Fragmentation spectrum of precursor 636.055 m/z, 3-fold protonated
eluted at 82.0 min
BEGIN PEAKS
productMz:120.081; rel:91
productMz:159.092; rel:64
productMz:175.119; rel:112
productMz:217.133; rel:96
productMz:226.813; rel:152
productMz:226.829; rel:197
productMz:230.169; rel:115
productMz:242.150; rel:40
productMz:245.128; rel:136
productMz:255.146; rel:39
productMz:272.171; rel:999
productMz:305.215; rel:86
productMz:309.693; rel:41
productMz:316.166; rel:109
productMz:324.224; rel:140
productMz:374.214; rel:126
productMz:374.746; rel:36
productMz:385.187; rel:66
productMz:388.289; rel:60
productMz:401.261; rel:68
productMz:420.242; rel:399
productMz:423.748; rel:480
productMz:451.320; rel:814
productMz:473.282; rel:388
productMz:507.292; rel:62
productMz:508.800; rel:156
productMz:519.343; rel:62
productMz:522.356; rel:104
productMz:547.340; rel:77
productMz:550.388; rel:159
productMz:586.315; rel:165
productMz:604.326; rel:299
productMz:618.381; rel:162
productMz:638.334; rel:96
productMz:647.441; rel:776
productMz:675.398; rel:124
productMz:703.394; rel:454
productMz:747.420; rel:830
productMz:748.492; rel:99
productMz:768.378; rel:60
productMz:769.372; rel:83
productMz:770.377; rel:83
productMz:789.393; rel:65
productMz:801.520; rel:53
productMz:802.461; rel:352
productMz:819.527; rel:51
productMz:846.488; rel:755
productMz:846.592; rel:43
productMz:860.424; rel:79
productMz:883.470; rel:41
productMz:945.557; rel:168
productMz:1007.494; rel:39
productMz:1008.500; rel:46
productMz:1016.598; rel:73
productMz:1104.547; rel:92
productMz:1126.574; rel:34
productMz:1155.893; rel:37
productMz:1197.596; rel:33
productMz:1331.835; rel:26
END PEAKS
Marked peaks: internal VAA = 242.150, whole tag = 305.215, y3++ = 324.224, y4++ = 374.746, y5-H2O++ = 401.261, y1 = 451.320, a2 = 519.343, b2 = 547.340, y2 = 550.388, b3 = 618.381, y3 = 647.441, b4 = 747.420, y4 = 748.492, y5-H2O = 801.520, y5 = 819.527, b5 = 846.488, b6 = 945.557, b7 = 1016.598
Possible sequences:
* [+304.2071]-ELAEVVAAATPVK[+304.2071]	near certain
Chemical formula: C74[13C]14H150N16[15N]4O25
Calculated monoisotopic mass: 1905.1432 Da
Bond coverage: 11 of 12
Residues the ladder does not order: E1-L2

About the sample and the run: Peptides were generated by digestion with trypsin. Mass spectrometer: Orbitrap Fusion Lumos.